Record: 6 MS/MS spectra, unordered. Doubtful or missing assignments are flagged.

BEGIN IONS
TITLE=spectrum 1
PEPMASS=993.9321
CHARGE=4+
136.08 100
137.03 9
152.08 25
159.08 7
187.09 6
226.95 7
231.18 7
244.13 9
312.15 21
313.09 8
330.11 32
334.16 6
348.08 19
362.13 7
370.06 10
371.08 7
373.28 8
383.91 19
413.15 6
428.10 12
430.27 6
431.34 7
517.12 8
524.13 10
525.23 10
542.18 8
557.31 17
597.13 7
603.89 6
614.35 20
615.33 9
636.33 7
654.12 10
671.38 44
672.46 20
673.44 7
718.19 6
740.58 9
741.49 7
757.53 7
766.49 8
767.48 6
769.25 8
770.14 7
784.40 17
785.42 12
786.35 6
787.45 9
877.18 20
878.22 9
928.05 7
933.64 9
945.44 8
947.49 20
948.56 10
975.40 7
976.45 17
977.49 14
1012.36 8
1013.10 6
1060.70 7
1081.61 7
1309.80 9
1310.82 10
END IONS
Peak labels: no assignments
Peptide call: no confident match

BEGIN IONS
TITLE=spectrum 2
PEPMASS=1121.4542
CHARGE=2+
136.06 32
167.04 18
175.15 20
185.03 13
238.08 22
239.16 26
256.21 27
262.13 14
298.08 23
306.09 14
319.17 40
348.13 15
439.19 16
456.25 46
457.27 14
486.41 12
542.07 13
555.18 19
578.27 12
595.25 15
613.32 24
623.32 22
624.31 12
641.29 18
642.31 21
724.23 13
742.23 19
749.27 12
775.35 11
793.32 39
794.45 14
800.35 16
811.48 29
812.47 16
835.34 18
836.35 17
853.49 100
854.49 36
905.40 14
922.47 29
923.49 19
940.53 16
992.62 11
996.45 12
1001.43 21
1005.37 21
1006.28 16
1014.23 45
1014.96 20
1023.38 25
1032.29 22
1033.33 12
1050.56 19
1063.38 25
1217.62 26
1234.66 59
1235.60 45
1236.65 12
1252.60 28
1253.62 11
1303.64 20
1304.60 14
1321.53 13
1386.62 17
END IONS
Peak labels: no assignments
Peptide call: no reliable match

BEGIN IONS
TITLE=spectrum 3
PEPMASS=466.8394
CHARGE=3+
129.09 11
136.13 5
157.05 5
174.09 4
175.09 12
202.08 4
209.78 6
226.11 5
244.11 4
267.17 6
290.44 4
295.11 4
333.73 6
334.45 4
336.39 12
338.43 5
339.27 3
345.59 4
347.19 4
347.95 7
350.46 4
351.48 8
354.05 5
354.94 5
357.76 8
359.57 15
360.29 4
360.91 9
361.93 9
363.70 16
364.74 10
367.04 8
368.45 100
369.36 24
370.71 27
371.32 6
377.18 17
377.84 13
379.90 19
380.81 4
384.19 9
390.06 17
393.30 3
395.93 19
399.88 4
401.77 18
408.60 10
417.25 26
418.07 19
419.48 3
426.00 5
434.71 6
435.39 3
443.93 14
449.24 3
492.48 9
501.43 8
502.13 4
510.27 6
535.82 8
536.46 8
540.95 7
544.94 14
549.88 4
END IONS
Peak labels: 175.09 = y1 +R
Peptide call: NS[Phospho]DKSSS[Phospho]DRSR (prob. 35%); else NS[Phospho]DKS[Phospho]SSDRSR (prob. 35%); else NS[Phospho]DKSS[Phospho]SDRSR (prob. 10%); else NS[Phospho]DKSSSDRS[Phospho]R (prob. 5%); else other (prob. 15%)
From protein: Thyroid hormone receptor-associated protein 3 (Thrap3, Q569Z6)

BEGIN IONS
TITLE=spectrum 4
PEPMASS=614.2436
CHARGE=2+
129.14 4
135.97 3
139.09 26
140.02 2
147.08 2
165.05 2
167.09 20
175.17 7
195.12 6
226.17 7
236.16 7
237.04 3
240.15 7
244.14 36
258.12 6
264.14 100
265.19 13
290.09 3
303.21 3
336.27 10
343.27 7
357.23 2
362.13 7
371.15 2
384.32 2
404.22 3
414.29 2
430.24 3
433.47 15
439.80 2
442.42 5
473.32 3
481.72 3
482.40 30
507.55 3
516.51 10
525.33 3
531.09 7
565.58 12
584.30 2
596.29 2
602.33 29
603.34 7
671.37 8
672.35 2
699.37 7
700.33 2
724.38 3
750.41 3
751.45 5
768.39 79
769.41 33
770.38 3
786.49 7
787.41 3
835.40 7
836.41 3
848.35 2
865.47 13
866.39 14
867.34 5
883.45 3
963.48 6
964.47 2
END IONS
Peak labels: 175.17 = y1 +R | 303.21 = y2 +Q | 404.22 = y3 +T | 602.33 = y5 +PT | 866.39 = y7 +PS[Phospho] | 963.48 = y8 +P | 482.40 = y8(2+) | 362.13 = b3 +S[Phospho]PP | 584.30 = y5-18 | 671.37 = y6-98 | 336.27 = y6-98(2+) | 768.39 = y7-98 | 848.35 = y7-18 | 865.47 = y8-98 | 433.47 = y8-98(2+) | 167.09 = b2-98 | 264.14 = b3-98 | 565.58 = parent-98(2+) | 603.34 = y5 isotope | 672.35 = y6-98 isotope | 867.34 = y7 isotope | 964.47 = y8 isotope
Peptide call: S[Phospho]PPPS[Phospho]PTTQR (prob. 98%)
Mods: phosphorylation on S1 and phosphorylation on S5 | Elemental formula: C45H76N14O22P2 | Precursor mass error: -0.6 ppm | From protein: Dynamin-3 (Dnm3, Q8BZ98) | Order taken from the database: S1-P2, P4-S5, P6-T7

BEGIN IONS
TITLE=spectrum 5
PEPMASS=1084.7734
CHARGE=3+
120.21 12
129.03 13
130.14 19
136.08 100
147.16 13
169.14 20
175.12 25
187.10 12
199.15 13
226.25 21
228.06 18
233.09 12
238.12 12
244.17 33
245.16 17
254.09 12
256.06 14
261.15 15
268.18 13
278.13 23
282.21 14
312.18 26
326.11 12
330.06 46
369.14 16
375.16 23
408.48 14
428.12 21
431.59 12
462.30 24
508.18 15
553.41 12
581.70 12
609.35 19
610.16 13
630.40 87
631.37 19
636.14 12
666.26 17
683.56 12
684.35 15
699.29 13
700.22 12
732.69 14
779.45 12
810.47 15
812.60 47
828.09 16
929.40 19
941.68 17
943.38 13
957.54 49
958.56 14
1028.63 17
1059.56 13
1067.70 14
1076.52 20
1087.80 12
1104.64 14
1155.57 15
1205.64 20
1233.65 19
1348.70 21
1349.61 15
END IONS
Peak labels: 175.12 = y1 +R | 375.16 = y3 +SL | 462.30 = y4 +S | 630.40 = y6 +PA | 254.09 = b2 +RP | 609.35 = b5 +LLE | 810.47 = b8 +GSG | 957.54 = b9 +F | 1104.64 = b10 +F | 1233.65 = b11 +E | 1348.70 = b12 +D | 812.60 = y8-98 | 1028.63 = y10-98 | 226.25 = a2 | 1205.64 = a11 | 120.21 = imm F | 631.37 = y6 isotope | 958.56 = b9 isotope | 1349.61 = b12 isotope
Peptide call: RPLLEGSGFFEDEDT[Phospho]S[Phospho]EGSELS[Phospho]PASSLR (prob. 60%); else RPLLEGSGFFEDEDTS[Phospho]EGS[Phospho]ELS[Phospho]PASSLR (prob. 25%); else RPLLEGSGFFEDEDT[Phospho]SEGS[Phospho]ELS[Phospho]PASSLR (prob. 15%)
From protein: Pecanex-like protein 3 (Pcnx3, Q8VI59)

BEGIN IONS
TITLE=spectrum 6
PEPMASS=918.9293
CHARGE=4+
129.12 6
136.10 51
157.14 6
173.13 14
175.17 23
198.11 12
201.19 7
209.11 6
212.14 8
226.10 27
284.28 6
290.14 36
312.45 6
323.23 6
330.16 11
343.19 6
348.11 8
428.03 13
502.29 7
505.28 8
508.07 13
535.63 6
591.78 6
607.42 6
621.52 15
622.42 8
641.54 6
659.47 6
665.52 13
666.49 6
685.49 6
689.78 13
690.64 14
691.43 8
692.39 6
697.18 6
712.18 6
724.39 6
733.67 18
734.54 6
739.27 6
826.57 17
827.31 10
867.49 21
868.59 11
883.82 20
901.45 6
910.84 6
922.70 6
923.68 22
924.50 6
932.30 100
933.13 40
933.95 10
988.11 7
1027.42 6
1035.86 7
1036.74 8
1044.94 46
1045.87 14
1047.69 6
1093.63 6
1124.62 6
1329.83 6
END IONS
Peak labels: no assignments
Peptide call: no reliable match

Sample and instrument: The material is from Mus musculus. Instrument | Orbitrap Fusion Lumos. Low-resolution MS/MS; allow 0.5 m/z on fragment masses.